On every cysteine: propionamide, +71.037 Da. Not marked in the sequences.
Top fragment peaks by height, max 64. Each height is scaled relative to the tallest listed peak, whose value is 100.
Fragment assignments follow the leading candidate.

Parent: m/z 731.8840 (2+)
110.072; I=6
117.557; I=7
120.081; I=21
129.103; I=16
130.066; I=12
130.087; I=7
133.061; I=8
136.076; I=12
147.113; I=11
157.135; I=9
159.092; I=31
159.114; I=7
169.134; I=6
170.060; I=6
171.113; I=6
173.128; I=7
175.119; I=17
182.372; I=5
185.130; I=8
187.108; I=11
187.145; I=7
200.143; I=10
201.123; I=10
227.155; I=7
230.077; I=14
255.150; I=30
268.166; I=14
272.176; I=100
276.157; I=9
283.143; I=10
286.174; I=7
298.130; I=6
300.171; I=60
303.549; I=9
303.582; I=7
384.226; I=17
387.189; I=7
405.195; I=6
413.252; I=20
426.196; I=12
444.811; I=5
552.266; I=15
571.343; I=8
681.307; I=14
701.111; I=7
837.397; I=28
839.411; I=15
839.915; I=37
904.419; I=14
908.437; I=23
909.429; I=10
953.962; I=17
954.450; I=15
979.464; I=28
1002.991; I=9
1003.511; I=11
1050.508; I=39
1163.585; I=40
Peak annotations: 120.081 (F immonium), 129.103 (y1-H2O+), 130.087 (y1-NH3+), 147.113 (y1+), 157.135 (int(LA-CO)), 159.092 (W immonium), 185.130 (int(LA)), 272.176 (a2+), 276.157 (y2+), 300.171 (b2+), 387.189 (y3-H2O+), 405.195 (y3+), 413.252 (b3+), 552.266 (y4+), 681.307 (y5+), 837.397 (y7+), 908.437 (y8+), 979.464 (y9+), 1050.508 (y10+), 1163.585 (y11+)
Best match: WLLAAAGVEFEEK, probability 99%
Modified residues: none; Bonds covered: 10 of 12; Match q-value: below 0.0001; Stretches of unproven order: W1-L2, G7-V8

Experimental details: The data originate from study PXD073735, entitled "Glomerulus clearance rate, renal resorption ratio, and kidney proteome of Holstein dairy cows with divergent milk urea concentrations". The sample under study is from Bos taurus. Conditions of this sample: strain: German Holstein; material: kidney cortex and medulla; medium: total mixed ration, 15% crude protein. Protein digestion was performed with trypsin. The instrument was Q Exactive HF.